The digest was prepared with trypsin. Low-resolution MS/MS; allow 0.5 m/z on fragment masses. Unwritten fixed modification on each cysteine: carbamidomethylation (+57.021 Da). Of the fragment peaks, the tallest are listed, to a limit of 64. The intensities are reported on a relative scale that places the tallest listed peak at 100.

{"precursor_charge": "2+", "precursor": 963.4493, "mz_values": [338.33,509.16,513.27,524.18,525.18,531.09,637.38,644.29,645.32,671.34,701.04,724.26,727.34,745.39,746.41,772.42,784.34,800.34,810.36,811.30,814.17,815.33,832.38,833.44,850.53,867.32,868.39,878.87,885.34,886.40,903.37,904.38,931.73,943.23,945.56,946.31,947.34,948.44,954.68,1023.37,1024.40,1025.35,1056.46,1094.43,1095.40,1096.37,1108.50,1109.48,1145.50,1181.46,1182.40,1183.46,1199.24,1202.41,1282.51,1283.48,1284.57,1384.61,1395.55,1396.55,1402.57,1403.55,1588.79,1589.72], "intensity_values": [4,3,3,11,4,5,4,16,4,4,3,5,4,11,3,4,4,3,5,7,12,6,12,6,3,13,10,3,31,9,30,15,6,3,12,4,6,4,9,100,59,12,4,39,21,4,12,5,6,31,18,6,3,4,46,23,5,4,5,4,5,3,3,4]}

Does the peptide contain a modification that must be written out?
No modification to report.

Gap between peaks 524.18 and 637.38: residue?
They sit 113.20 apart, and that matches leucine or isoleucine (L/I) (residue mass 113.08).

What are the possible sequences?
GLECAITSAPDSSIGEYR (confidence 99%)

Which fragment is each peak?
1023.37 [y9+] | 1024.40 [y9+ 13C] | 1282.51 [y12+] | 1094.43 [y10+] | 1181.46 [y11+] | 885.34 [b9-H2O+] | 903.37 [b9+] | 1283.48 [y12+ 13C] | 1095.40 [y10+ 13C] | 1182.40 [y11+ 13C] | 644.29 [b6+] | 904.38 [b9+ 13C] | 814.17 [b8-H2O+ or y15++] | 832.38 [b8+] | 745.39 [b7+] | 524.18 [y4+] | 886.40 [b9-H2O+ 13C] | 954.68 [precursor-H2O++] | 811.30 [y7+] | 833.44 [b8+ 13C] | 1395.55 [y13+] | 724.26 [y6+] | 531.09 [b5+] | 1402.57 [b14+] | 1384.61 [b14-H2O+] | 637.38 [y5+] | 727.34 [b7-H2O+] | 1396.55 [y13+ 13C] | 1202.41 [b12+] | 525.18 [y4+ 13C] | 1589.72 [b16+ 13C] | 645.32 [b6+ 13C] | 1588.79 [b16+] | 513.27 [b5-H2O+] | 746.41 [b7+ 13C] | 1403.55 [b14+ 13C]

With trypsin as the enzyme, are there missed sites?
Zero.

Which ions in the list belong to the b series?
b5, b6, b7, b8, b9, b12, b14 and b16.